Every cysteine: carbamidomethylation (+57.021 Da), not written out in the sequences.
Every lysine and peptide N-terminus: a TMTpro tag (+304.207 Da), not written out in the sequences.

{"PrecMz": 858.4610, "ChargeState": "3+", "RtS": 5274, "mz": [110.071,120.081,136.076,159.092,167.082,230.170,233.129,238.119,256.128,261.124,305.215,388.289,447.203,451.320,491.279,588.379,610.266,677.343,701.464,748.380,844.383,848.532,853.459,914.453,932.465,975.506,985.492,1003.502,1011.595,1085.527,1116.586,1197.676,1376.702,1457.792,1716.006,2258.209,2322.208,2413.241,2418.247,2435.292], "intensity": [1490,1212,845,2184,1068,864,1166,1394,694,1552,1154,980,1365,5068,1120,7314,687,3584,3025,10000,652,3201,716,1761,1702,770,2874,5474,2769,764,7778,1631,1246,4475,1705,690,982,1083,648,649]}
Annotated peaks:
| m/z | ion |
|---|---|
| 451.320 | y1 |
| 588.379 | y2 |
| 701.464 | y3 |
| 848.532 | y4 |
| 1011.595 | y5 |
| 1197.676 | y6 |
| 1457.792 | y8 |
| 491.279 | b2 |
| 677.343 | b4 |
| 748.380 | b5 |
| 932.465 | b7 |
| 1003.502 | b8 |
| 1116.586 | b9 |
| 1376.702 | b11 |
| 914.453 | b7-H2O |
| 985.492 | b8-H2O |
| 975.506 | a8 |
| 233.129 | internal PY-CO |
| 238.119 | internal APS-H2O |
| 256.128 | internal APS |
| 261.124 | internal PY |
| 447.203 | internal PYW |
| 610.266 | internal PYWY |
| 110.071 | imm. H |
| 120.081 | imm. F |
| 136.076 | imm. Y |
| 159.092 | imm. W |
| 305.215 | tag ion |
Possible identities:
- ADGEAPSALPYWYFLHK - almost certain, 99%
PTMs: only the fixed ones; Measured neutral mass: 2572.361 Da

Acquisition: The biological material was derived from Rattus norvegicus. Experimental condition: material: hippocampus; time: young adult (8 weeks old at start); tmt mix: ethanol gavage and water gavage rats; fraction: 11. Digestion protease: trypsin. The instrument was Q Exactive HF.